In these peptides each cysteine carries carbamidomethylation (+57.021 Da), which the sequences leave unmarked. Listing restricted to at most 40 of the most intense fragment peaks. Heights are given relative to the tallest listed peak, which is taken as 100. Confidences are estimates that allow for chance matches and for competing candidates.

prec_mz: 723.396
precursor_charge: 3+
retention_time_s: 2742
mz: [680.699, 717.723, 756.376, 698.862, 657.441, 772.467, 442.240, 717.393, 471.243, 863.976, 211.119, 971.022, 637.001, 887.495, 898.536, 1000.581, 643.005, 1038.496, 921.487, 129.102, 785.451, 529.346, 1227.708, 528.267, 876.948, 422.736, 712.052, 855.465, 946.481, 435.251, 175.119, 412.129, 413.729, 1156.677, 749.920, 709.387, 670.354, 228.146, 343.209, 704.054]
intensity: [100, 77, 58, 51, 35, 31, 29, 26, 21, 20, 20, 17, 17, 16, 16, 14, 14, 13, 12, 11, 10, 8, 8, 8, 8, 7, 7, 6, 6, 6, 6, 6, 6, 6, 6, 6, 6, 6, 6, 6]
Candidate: ARVDVERDNLLDDLQRLK
Probability correct: 0.99
Alternatives: n/a
Modifications: none; Formula: C91H158N30O31; Monoisotopic mass: 2167.1709 Da; Share of listed intensity explained: 70%; Protein's organism: Homo sapiens; Observed mass: 2167.166 Da
Annotated peaks:
- 129.102: y1-H2O
- 211.119: b2-NH3
- 228.146: b2
- 413.729: b7++
- 442.240: b4
- 471.243: b8++
- 528.267: b9++
- 657.441: y5
- 670.354: b6
- 698.862: b12++
- 717.393: precursor-H2O+++
- 717.723: precursor-NH3+++
- 749.920: y12++
- 756.376: b13++
- 772.467: y6
- 855.465: y14-NH3++
- 863.976: y14++
- 876.948: b15++
- 887.495: y7
- 921.487: y15++
- 946.481: b16-NH3++
- 971.022: y16++
- 1000.581: y8
- 1038.496: b9-NH3
- 1227.708: y10

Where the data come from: The sample derives from Homo sapiens. The protease here was trypsin. MS2 fragmentation method: HCD.